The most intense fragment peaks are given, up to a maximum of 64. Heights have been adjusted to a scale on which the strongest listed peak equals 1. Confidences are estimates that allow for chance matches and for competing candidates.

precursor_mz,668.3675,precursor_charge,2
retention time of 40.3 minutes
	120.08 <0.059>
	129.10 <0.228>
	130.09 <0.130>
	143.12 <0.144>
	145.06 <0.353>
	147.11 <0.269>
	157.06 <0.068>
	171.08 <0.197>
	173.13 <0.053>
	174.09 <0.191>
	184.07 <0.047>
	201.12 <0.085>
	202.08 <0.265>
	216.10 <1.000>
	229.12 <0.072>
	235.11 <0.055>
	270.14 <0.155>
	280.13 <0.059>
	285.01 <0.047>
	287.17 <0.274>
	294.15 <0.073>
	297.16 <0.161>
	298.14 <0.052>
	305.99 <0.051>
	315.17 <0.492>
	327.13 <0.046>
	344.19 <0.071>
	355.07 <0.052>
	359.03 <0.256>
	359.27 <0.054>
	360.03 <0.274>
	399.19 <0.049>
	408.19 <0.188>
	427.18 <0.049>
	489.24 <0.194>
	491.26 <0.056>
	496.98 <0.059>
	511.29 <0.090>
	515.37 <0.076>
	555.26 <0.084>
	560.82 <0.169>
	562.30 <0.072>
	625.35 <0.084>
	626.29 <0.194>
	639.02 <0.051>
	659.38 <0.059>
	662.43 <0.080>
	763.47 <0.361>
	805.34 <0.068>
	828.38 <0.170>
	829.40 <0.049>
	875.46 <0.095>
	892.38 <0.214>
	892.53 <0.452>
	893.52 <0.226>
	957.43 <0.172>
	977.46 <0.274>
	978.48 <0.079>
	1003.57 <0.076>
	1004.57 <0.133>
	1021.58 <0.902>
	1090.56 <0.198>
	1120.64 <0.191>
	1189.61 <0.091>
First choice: SGAVEETFRIVK, probability 99%
Modifications: none
Monoisotopic mass: 1334.7194 Da
Explained intensity: 59%
Backbone bonds with an ion: 10 of 11
Species: Homo sapiens
Stretches of unproven order: S1-G2
Marked peaks:
| m/z | ion |
|---|---|
| 216.10 | b3 |
| 1021.58 | y8 |
| 315.17 | b4 |
| 892.53 | y7 |
| 763.47 | y6 |
| 145.06 | b2 |
| 977.46 | b9 |
| 287.17 | a4 |
| 147.11 | y1 |
| 129.10 | y1-H2O |
| 1090.56 | b10 |
| 489.24 | b9++ |
| 1120.64 | y9 |
| 560.82 | y9++ |
| 297.16 | b4-H2O |
| 130.09 | y1-NH3 |
| 1189.61 | b11 |
| 511.29 | y8++ |
| 201.12 | int VE-CO |
| 662.43 | y5 |
| 1003.57 | y8-H2O |
| 515.37 | y4 |
| 229.12 | int VE |
| 120.08 | imm F |
| 359.27 | y3 |

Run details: Species of origin: Homo sapiens. Digest: trypsin. MS/MS fragmentation: HCD.